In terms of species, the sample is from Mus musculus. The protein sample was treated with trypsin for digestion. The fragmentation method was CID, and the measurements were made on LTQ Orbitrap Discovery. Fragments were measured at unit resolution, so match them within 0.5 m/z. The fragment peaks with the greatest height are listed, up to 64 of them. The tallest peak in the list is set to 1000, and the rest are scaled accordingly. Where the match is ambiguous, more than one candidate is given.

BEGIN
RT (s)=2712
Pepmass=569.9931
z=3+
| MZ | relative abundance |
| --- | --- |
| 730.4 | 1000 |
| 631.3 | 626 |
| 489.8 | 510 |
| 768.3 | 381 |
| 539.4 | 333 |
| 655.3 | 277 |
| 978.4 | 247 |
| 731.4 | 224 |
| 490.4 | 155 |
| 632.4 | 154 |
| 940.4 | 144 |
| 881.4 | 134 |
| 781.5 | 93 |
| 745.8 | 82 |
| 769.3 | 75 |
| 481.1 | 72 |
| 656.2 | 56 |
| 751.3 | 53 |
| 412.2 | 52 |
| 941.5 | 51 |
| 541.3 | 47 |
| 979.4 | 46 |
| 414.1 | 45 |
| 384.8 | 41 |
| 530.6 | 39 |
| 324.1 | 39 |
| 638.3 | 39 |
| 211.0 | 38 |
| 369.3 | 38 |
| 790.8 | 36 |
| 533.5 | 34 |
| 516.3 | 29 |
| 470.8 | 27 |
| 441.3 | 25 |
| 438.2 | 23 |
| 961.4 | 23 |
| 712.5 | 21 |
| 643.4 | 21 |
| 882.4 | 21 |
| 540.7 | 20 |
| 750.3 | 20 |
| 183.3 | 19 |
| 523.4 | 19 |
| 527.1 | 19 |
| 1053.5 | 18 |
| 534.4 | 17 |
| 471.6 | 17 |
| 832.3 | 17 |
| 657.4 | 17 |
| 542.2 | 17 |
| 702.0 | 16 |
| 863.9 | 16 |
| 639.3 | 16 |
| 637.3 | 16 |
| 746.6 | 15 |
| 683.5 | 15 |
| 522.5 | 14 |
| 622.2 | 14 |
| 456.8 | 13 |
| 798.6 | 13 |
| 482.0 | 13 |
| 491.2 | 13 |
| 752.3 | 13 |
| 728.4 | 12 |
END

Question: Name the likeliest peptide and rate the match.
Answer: RLVFDVPLLNEH(cam)AK
Match probability: 90%
Also possible: none found

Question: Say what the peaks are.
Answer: 369.3: b_3 | 384.8: y_6^2+ | 412.2: y_3 | 414.1: b_7^2+ | 441.3: y_7^2+ | 470.8: b_8^2+ | 489.8: y_8^2+ | 516.3: b_4 | 539.4: y_9^2+ | 541.3: y_4 | 542.2: y_4 M+1 | 631.3: b_5 | 632.4: b_5 M+1 | 638.3: y_5-17 | 639.3: y_5-17 M+1 | 655.3: y_5 | 656.2: y_5 M+1 | 730.4: b_6 | 731.4: b_6 M+1 | 745.8: b_12^2+ | 750.3: y_6-18 | 751.3: y_6-17 | 752.3: y_6-17 M+1 | 768.3: y_6 | 769.3: y_6 M+1 | 781.5: b_13^2+ | 881.4: y_7 | 882.4: y_7 M+1 | 940.4: b_8 | 941.5: b_8 M+1 | 978.4: y_8 | 979.4: y_8 M+1

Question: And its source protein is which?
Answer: Ryanodine receptor 2 (Ryr2, E9Q401), residues 2590 to 2603.

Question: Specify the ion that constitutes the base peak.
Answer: The annotation at m/z 730.4 is b_6, which stands for the first 6 residues (RLVFDV), charge 1+.